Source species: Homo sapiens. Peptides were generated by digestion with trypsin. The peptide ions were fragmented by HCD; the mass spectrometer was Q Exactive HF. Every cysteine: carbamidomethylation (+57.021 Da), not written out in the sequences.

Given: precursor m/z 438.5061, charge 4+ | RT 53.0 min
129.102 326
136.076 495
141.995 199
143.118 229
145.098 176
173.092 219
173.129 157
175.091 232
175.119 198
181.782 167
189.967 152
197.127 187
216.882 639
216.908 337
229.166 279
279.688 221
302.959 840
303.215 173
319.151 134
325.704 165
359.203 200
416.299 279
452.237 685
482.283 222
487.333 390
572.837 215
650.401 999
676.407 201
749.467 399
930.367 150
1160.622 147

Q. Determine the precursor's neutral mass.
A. Taking the proton mass 1.00728 off the m/z and then multiplying by 4 gives 1749.995 Da.

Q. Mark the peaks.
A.
* 136.08 = Imm-Y
* 145.10 = internal TA-CO
* 173.09 = internal TA
* 175.12 = y1
* 303.22 = y2
* 325.70 = y5++
* 416.30 = y3
* 452.24 = b8++
* 482.28 = y8++
* 487.33 = y4
* 650.40 = y5
* 749.47 = y6

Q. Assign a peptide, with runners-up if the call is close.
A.
1. RKTVTAMDVVYALKR	99%

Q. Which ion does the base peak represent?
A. m/z 650.401 corresponds to y5, i.e. the last 5 residues (YALKR), charge 1+.

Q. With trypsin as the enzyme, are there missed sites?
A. 3, namely after R1, K2 and K14.